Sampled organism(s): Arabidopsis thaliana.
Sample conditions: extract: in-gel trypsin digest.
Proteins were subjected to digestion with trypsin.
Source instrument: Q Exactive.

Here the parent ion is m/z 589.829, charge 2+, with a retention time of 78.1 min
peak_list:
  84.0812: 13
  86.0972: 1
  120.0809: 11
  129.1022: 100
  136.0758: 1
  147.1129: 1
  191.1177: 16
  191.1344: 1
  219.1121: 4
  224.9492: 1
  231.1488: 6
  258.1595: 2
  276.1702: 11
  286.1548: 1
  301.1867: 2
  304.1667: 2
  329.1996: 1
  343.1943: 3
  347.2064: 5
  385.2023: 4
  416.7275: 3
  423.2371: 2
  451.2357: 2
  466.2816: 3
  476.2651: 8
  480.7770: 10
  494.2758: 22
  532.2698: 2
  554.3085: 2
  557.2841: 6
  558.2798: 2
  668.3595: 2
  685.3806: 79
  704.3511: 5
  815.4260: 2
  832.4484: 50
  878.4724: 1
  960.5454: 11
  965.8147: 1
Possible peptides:
1) AFKFPMRPGK - high, 99%
Modified residues: none | Formula: C56H87N15O11S | Explained intensity: 94% | Bonds covered: 6 of 9 | Order taken from the database: P5-R7, P8-G9
Annotation: y(1)-H2O 129.1022, y(6) 685.3806, y(7) 832.4484, b(4) 494.2758, a(2) 191.1177, K-NH3 immonium 84.0812, F immonium 120.0809, FK internal 276.1702, y(8) 960.5454, y(8)++ 480.7770, b(4)-H2O 476.2651, b(3) 347.2064, b(6)-H2O 704.3511, b(2) 219.1121, PMR internal 385.2023, y(6)++ 343.1943, y(7)++ 416.7275, a(4) 466.2816, y(9)++ 554.3085, y(3) 301.1867, FKF internal 423.2371, y(6)-NH3 668.3595, FPMR internal 532.2698, y(7)-NH3 815.4260, b(7) 878.4724, b(3)-H2O 329.1996, y(5)-NH3++ 286.1548, y(1) 147.1129